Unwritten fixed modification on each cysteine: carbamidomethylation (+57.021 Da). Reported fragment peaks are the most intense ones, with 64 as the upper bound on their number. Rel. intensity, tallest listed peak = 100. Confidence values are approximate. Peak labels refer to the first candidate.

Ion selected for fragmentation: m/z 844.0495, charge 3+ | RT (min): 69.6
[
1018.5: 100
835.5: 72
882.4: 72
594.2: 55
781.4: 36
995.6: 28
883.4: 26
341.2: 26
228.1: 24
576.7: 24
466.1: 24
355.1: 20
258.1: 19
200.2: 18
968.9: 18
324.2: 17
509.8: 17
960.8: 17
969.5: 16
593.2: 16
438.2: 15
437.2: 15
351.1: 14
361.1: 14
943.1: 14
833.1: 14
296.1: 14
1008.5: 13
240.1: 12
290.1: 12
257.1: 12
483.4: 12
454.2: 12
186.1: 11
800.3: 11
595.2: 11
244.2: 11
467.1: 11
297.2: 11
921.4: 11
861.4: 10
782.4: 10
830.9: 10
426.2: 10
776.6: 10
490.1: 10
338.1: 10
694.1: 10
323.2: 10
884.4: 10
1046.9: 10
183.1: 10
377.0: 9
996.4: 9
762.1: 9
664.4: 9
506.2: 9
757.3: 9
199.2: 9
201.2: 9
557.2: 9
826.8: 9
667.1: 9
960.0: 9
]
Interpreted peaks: 258.1 = y2-H2O; 338.1 = b3; 438.2 = a4; 506.2 = y4; 593.2 = y5; 594.2 = b5; 595.2 = b5 M+1; 781.4 = y7; 782.4 = y7 M+1; 835.5 = y15²⁺; 861.4 = b8; 882.4 = y8; 883.4 = y8 M+1; 968.9 = y18²⁺; 995.6 = y9; 996.4 = y9 M+1
Hits:
* (-17.03)-QPEQQPAVCEAEGQLTSTSETTR (prob. 0.99)
Modifications: cyclisation to pyroglutamate on the N-terminus | Monoisotopic mass: 2529.1289 Da | Precursor mass error: -0.9 ppm | Share of listed intensity explained: 37% | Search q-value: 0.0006 | Protein: STE20-like serine/threonine-protein kinase (Slk, O54988) | Species: Mus musculus | Order taken from the database: Q1-E3, P6-V8, C9-Q14, S17-T18, E20-R23

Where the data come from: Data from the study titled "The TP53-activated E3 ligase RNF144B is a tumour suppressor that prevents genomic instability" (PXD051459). Sample from Mus musculus. Sample details: material: oncogene-expressing (E1A, HRas G12V) mouse embryonic fibroblasts; genotype: Rnf144b knockdown (shRNA); medium: DMEM with 10% FBS. Proteolytic enzyme: trypsin. Measured on Orbitrap Eclipse (HCD). Fragments were measured at unit resolution, so match them within 0.5 m/z.